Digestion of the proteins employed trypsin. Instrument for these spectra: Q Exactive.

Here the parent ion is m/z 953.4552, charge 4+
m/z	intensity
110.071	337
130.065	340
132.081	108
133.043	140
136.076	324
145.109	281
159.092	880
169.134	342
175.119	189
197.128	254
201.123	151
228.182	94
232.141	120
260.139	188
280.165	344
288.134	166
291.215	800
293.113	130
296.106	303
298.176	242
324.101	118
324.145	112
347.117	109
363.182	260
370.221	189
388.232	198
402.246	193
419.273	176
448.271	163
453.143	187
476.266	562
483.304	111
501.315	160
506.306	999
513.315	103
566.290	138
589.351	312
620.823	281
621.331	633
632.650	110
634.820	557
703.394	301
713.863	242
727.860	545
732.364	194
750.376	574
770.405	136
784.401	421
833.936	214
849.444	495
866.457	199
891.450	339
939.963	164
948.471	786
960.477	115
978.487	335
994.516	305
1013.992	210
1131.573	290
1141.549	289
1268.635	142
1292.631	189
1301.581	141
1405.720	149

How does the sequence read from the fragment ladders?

The 4+ precursor ion, m/z 953.4552, has neutral mass 3809.792 Da.

Stepping through the y ions from the C-terminus, beginning from water plus a proton (19.018):
y1 291.215: +272.197 = K(+144.10)
y2 419.273: +128.058 = Q
y3 506.306: +87.033 = S
y4 621.331: +115.025 = D
y5 750.376: +129.045 = E
y6 849.444: +99.068 = V
y7 978.487: +129.043 = E
y8 1141.549: +163.062 = Y
y9 1301.581: +160.032 = C(+57.02)
The gap from the last y ion to the whole peptide (MH+) is 2509.22, which corresponds to an unassigned stretch

b series from the N-terminal end, starting value H+ (1.007):
b1 232.141: +231.134 = S with the terminal +144.10
b2 363.182: +131.041 = M
b3 476.266: +113.084 = L/I
b4 589.351: +113.085 = L/I
b5 703.394: +114.043 = N
b6 866.457: +163.063 = Y
b7 994.516: +128.059 = Q
b8 1131.573: +137.057 = H
b9 1268.635: +137.062 = H

Given the precursor mass, the b ion at 1268.635 and the y ion at 1301.581 break bonds that are 1241.59 apart: an unassigned stretch

Reading, N- to C-terminus: [+144.1021]-SMLLNYQHH<1241.59>C[+57.0215]YEVEDSQK[+144.1021] (unresolved stretches are given as masses). Leu and Ile weigh the same, so both are written L.

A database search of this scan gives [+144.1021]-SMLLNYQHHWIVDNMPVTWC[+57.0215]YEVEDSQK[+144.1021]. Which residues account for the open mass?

1241.59: WIVDNMPVTW, 1241.590 by calculation
Peptide mass: 3809.788 Da (calculated).

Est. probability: 0.99
Fragment ions:
110.071 Imm-H
133.043 Imm-C(cam)
136.076 Imm-Y
145.109 whole tag
159.092 Imm-W
169.134 PV-CO internal
197.128 PV internal
201.123 VT internal
232.141 b1
260.139 TW-CO internal
280.165 PVT-H2O internal
288.134 TW internal
291.215 y1
293.113 YE internal
296.106 C[+57.0215]Y-CO internal
298.176 PVT internal
324.101 C[+57.0215]Y internal
324.145 HW internal
347.117 WC[+57.0215] internal
363.182 b2
402.246 y2-NH3
419.273 y2
448.271 a3
453.143 C[+57.0215]YE internal
476.266 b3
506.306 y3
566.290 b8^2
589.351 b4
621.331 y4
632.650 b14^3
634.820 b9^2
703.394 b5
727.860 b10^2
732.364 y5-H2O
750.376 y5
784.401 b11^2
833.936 b12^2
849.444 y6
866.457 b6
891.450 b13^2
939.963 b14-NH3^2
948.471 b14^2
960.477 y7-H2O
978.487 y7
994.516 b7
1013.992 b15^2
1131.573 b8
1141.549 y8
1268.635 b9
1301.581 y9